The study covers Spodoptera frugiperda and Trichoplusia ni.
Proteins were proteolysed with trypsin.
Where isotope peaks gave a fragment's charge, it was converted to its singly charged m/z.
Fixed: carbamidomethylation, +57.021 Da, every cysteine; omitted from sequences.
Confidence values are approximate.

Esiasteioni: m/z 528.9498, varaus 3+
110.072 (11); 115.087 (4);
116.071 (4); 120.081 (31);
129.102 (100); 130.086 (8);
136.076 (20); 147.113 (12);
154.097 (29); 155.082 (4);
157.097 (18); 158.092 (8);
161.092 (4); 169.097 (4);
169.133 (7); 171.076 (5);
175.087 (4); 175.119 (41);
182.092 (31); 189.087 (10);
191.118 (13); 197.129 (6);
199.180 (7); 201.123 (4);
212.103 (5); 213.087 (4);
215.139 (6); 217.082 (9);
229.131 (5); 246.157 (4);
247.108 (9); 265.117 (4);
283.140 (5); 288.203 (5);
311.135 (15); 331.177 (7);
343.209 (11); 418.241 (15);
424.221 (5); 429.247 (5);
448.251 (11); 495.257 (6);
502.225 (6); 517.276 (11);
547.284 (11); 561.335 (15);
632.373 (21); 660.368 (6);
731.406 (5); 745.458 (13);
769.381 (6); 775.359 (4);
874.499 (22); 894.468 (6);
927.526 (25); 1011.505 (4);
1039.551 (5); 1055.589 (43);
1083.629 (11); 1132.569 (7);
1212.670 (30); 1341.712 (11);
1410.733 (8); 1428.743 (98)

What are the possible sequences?
GVSEERPGLLETAAR
Confidence: 99%

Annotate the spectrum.
  129.102 a2+
  155.082 int(PG)
  157.097 b2+
  158.092 y1-NH3+
  175.119 y1+
  189.087 int(SE-CO)
  217.082 int(SE)
  229.131 y2-NH3+
  246.157 y2+
  418.241 y4+
  502.225 int(SEER)
  547.284 y5+
  660.368 y6+
  927.526 y9+
  1083.629 y10+
  1212.670 y11+
  1341.712 y12+
  1410.733 b14+
  1428.743 y13+

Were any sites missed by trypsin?
No.

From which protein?
ubiquitinyl hydrolase 1 (LOC118263145, A0A9R0EYW5, Spodoptera frugiperda), residues 2317 to 2331; the same sequence is also encoded elsewhere (other genes: 2).

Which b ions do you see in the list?
b2 and b14.

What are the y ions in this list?
y1, y2, y4, y5, y6, y9, y10, y11, y12 and y13.